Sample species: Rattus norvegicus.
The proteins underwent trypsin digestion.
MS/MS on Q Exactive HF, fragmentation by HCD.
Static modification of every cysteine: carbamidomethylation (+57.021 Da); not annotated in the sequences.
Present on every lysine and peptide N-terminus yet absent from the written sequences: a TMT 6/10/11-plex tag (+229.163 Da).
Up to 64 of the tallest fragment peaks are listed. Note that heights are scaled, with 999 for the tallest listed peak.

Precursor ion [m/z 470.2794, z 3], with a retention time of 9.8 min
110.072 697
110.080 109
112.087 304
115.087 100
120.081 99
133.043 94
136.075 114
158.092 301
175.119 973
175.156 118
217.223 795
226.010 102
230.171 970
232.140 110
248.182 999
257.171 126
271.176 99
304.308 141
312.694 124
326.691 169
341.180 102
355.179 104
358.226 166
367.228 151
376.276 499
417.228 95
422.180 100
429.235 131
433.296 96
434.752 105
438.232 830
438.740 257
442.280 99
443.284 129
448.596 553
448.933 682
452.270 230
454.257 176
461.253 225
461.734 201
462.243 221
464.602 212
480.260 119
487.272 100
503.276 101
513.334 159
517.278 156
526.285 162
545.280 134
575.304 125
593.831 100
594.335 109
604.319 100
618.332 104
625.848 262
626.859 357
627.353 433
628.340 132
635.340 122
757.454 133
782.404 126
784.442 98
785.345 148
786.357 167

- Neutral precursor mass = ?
  That works out to 1407.816 Da: (m/z − 1.00728) × 3.

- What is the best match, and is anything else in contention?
  HREPFHK
ID confidence: highly likely, 85%

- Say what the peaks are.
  {"tag ion": 230.171, "imm H": 110.072, "y1": 376.276, "imm R-NH3": 112.087, "precursor-NH3(3+)": 464.602, "b3(2+)": 326.691, "y2": 513.334, "b6(2+)": 517.278, "b1": 367.228, "y4": 757.454, "y2(2+)": 257.171, "b3-NH3": 635.340, "y5-H2O(2+)": 434.752, "imm F": 120.081}

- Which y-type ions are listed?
  y1, y2 and y4.